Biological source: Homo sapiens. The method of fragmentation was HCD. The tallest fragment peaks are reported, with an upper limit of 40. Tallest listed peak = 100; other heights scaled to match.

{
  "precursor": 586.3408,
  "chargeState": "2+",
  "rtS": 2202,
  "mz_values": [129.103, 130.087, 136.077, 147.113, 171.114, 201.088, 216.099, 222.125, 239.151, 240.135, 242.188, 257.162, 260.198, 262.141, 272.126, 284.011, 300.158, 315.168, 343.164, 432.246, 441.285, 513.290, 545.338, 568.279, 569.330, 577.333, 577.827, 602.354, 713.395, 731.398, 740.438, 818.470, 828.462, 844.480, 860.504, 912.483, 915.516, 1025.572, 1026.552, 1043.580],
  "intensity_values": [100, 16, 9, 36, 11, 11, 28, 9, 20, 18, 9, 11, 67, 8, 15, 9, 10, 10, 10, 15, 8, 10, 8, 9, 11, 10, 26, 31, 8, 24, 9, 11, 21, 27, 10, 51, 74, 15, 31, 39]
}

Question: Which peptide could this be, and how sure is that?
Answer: KQALEGLGDLK
Certainty: 99%

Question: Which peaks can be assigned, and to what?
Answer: y1 = 147.11, y2 = 260.20, y4 = 432.25, y5 = 545.34, y6 = 602.35, y7 = 731.40, y8 = 844.48, y9 = 915.52, y10 = 1043.58, b2 = 257.16, b4 = 441.29, b7 = 740.44, b9 = 912.48, b10 = 1025.57, b10(2+) = 513.29, y1-H2O = 129.10, y1-NH3 = 130.09, y2-H2O = 242.19, y7-H2O = 713.40, y10-NH3 = 1026.55, b2-H2O = 239.15, b2-NH3 = 240.14, parent-H2O(2+) = 577.33, parent-NH3(2+) = 577.83, GL internal = 171.11, LEG internal = 300.16, GLGD internal = 343.16

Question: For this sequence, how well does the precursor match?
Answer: Computed m/z 586.3377, giving +5.3 ppm error.

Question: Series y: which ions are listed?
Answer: y1, y2, y4, y5, y6, y7, y8, y9 and y10.

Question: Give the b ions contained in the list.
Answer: b2, b4, b7, b9 and b10.

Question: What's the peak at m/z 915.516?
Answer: The peak at m/z 915.516 comes from y9, that is, the last 9 residues (ALEGLGDLK), charge 1+.